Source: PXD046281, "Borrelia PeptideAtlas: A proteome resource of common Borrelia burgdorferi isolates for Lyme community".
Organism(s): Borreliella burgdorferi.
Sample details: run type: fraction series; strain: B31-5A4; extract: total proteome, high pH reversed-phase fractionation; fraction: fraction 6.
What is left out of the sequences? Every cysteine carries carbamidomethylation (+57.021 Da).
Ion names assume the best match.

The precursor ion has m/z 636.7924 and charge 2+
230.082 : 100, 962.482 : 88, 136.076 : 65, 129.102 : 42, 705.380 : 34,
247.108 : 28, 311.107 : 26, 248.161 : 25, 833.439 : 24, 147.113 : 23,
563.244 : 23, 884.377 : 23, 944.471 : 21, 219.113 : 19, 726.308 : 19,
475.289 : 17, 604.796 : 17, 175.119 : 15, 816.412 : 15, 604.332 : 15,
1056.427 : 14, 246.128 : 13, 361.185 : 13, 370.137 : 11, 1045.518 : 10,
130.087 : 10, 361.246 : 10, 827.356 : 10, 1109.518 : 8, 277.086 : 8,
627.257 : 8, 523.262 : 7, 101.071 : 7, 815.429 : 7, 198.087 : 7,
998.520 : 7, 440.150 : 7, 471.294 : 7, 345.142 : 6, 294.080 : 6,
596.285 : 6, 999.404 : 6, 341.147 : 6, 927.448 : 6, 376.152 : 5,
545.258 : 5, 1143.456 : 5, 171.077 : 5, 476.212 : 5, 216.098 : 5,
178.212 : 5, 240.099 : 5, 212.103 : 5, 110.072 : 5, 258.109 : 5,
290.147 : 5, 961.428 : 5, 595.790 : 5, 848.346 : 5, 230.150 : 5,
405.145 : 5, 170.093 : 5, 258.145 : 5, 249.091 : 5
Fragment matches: 962.482 [y8], 136.076 [immonium Y], 129.102 [y1-18], 705.380 [y6], 247.108 [b2-64], 311.107 [b2], 248.161 [y2], 833.439 [y7], 147.113 [y1], 944.471 [y8-18], 475.289 [y4], 604.796 [precursor-64(2+)], 816.412 [y7-17], 604.332 [y5], 1045.518 [y9-64], 130.087 [y1-17], 361.246 [y3], 1109.518 [y9], 277.086 [int M[+15.9949]E], 101.071 [immonium Q], 815.429 [y7-18], 440.150 [b3], 345.142 [int TEN], 376.152 [b3-64], 240.099 [int EQ-18], 258.109 [int EQ], 961.428 [b8-64], 848.346 [b7-64], 230.150 [y2-18], 405.145 [int M[+15.9949]EQ], 249.091 [int M[+15.9949]E-28]
Plausible peptides:
1. YM[+15.9949]EQTENLTK, 0.99
Modified residues: oxidation on M2; Theoretical neutral mass: 1271.5704 Da; Error: -0.1 ppm; Share of listed intensity explained: 59%; Cleavages seen: 9 of 9; Residues the ladder does not order: none